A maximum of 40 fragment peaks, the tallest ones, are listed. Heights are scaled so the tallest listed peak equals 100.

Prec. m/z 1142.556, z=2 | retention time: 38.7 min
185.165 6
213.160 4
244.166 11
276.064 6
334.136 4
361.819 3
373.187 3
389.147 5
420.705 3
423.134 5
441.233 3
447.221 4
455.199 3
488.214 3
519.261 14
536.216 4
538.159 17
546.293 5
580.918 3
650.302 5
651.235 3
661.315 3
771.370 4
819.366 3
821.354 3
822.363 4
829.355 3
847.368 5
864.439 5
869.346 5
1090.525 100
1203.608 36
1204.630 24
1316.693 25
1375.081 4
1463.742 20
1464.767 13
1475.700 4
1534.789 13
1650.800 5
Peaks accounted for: y2+ (244.166) | y5+ (519.261) | y6+ (650.302) | y8+ (864.439) | y10+ (1090.525) | y11+ (1203.608) | y12+ (1316.693) | y13+ (1463.742) | y14+ (1534.789) | b2+ (213.160) | b3+ (373.187) | b4+ (488.214) | b7+ (821.354) | a2+ (185.165) | int C(+57.02)D (276.064) | int FDA (334.136) | int LC(+57.02)D (389.147) | int C(+57.02)DF (423.134) | int LPET (441.233) | int DAFL (447.221) | int LC(+57.02)DF (536.216) | int C(+57.02)DFD (538.159)
Top hit: VLC(+57.02)DFDAFLLPETLMSGMPK
Conf.: 0.99
Chemical formula: C103H162N22O30S3; Monoisotopic mass: 2283.0989 Da; Explained intensity: 75%; Bond coverage: 12 of 19; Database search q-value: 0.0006

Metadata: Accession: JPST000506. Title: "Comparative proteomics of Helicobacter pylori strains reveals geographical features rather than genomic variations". Conditions of this sample: organism: Helicobacter pylori. Enzyme: trypsin.